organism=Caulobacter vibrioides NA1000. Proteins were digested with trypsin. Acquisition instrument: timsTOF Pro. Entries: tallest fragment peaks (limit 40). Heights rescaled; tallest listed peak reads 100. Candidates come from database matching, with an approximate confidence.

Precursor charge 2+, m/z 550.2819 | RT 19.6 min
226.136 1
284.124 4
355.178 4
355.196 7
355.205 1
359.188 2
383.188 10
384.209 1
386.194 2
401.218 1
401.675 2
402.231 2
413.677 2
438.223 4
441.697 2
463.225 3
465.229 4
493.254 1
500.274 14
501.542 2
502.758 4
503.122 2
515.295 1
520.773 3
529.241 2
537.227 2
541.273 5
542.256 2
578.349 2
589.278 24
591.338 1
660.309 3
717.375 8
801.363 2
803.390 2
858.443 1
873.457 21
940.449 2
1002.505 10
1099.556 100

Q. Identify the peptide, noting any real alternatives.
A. PEGVKPAMDR
Est. probability: 0.99

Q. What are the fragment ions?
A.
b3 284.124
a4 355.196
y6(2+) 359.188
b4 383.188
b9(2+) 463.225
parent-H2O(2+) 541.273
y5 589.278
y6 717.375
y8 873.457
y9 1002.505
parent 1099.556

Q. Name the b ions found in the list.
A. b3, b4 and b9.